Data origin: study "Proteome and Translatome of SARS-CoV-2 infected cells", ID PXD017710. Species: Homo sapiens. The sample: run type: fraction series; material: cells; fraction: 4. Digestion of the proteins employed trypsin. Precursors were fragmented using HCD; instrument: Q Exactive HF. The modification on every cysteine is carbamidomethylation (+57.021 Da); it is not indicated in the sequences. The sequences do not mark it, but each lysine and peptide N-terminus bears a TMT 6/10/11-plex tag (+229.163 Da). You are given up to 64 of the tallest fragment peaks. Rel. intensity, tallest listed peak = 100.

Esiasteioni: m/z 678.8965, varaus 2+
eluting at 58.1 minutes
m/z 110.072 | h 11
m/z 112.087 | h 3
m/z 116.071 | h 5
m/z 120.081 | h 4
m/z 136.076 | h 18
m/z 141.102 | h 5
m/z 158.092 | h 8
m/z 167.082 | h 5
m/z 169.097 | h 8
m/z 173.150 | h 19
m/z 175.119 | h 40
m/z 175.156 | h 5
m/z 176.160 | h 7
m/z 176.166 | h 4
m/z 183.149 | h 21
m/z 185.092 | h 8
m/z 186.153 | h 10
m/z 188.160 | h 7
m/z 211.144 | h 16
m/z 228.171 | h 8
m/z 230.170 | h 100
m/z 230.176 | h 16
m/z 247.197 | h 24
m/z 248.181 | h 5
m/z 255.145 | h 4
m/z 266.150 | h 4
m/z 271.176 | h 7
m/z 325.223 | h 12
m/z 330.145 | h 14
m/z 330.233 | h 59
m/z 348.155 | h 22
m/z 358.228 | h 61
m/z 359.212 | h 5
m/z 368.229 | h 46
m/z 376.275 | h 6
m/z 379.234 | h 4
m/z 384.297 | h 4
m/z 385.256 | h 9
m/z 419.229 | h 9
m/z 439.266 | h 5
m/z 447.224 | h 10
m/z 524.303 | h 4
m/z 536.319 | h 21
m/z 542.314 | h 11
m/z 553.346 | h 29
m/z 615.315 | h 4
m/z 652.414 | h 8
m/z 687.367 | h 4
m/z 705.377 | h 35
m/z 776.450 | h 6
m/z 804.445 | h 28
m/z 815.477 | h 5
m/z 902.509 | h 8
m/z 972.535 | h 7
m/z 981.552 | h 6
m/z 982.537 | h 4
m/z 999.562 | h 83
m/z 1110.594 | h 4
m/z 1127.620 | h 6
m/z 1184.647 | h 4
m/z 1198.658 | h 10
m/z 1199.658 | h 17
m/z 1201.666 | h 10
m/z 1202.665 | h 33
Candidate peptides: {"QPSYVPAPLR": "99%"}
Calculated monoisotopic mass: 1355.7764 Da
Error: +1.5 ppm
Share of listed intensity explained: 75%
From protein: LIM domain only protein 7 (LMO7, Q8WWI1)
Taxon: Homo sapiens
Stretches of unproven order: P6-A7, P8-L9
Peaks accounted for: 112.087 (immonium R-NH3) | 136.076 (immonium Y) | 141.102 (internal PA-CO) | 158.092 (y1-NH3+) | 167.082 (internal PS-H2O) | 169.097 (internal PA) | 175.119 (y1+) | 183.149 (internal PL-CO) | 185.092 (internal PS) | 211.144 (internal PL) | 230.170 (tag ion) | 266.150 (internal PAP) | 271.176 (y2-NH3+) | 330.145 (internal PSY-H2O) | 330.233 (a1+) | 348.155 (internal PSY) | 358.228 (b1+) | 368.229 (y3-NH3+) | 379.234 (internal PAPL) | 385.256 (y3+) | 439.266 (y4-NH3+) | 447.224 (internal PSYV) | 524.303 (b3-H2O+) | 536.319 (y5-NH3+) | 542.314 (b3+) | 553.346 (y5+) | 615.315 (internal PSYVPA) | 652.414 (y6+) | 687.367 (b4-H2O+) | 705.377 (b4+) | 776.450 (a5+) | 804.445 (b5+) | 815.477 (y7+) | 902.509 (y8+) | 972.535 (b7+) | 981.552 (y9-H2O+) | 982.537 (y9-NH3+) | 999.562 (y9+)